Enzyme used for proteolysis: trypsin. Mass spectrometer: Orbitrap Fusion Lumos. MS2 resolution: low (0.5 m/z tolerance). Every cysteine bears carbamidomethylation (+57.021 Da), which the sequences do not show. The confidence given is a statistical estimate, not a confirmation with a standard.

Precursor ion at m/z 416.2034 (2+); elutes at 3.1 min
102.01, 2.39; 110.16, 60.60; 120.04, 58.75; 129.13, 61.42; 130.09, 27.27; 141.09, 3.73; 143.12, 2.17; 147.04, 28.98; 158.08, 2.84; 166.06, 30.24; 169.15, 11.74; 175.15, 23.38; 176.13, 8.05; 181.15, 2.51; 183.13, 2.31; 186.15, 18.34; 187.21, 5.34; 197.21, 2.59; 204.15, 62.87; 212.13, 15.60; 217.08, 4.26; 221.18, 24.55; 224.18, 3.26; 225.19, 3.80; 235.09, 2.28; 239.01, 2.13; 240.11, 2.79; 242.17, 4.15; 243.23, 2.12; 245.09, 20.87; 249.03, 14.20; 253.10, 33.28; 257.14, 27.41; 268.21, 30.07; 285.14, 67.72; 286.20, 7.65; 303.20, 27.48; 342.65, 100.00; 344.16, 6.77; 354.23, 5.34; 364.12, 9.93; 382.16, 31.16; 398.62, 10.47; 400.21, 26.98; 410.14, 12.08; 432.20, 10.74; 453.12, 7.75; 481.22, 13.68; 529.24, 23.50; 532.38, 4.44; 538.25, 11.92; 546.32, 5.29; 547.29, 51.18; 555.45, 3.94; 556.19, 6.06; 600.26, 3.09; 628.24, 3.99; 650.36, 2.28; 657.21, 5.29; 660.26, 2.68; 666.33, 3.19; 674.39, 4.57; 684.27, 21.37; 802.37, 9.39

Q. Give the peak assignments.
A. y1+ +K at 147.04, y2+ +G at 204.15, y3+ +V at 303.20, y4+ +E at 432.20, y5+ +D at 547.29, y6+ +H at 684.27, y6++ at 342.65, b2+ +FH at 285.14, b3+ +D at 400.21, b4+ +E at 529.24, b5+ +V at 628.24, y1-H2O+ at 129.13, y2-H2O+ at 186.15, y6-H2O+ at 666.33, b3-H2O+ at 382.16, a2+ at 257.14, a5+ at 600.26, Imm-H at 110.16

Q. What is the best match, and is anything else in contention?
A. FHDEVGK (confidence 99%)

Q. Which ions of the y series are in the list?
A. y1, y2, y3, y4, y5 and y6.